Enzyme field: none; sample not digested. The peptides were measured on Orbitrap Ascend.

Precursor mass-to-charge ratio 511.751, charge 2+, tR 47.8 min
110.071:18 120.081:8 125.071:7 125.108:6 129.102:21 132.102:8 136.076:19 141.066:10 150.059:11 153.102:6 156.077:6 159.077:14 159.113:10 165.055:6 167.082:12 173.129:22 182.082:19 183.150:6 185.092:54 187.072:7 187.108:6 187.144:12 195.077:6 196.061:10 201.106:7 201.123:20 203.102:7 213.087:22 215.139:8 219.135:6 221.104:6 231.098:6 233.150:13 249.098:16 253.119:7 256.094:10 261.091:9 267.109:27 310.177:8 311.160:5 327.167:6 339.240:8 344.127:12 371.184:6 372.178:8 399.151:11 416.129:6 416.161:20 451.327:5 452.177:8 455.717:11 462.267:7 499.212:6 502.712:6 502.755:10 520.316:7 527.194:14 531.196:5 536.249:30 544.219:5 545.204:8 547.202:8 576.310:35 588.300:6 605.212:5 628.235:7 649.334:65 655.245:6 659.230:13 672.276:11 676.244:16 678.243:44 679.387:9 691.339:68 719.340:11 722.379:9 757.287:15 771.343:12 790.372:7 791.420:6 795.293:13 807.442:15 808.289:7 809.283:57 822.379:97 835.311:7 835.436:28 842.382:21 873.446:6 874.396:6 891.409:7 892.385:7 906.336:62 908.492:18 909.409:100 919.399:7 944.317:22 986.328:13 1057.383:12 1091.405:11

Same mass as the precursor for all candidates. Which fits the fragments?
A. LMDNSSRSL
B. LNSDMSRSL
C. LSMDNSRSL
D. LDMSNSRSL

Answer: C, LSMDNSRSL.

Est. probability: 99%
Peak annotations: y1 (132.102) | a2 (173.129) | b2 (201.123) | y2 (219.135) | y4 (462.267) | y5 (576.310) | y6 (691.339) | y7 (822.379) | b8 (891.409) | y8-NH3 (892.385) | y8 (909.409)
Another precursor seems to contribute: DPMMEHEM/2 at m/z 510.19, with y1 (150.059) | b2 (213.087) | b3 (344.127) | y3 (416.161) | y4 (545.204) | y5 (676.244)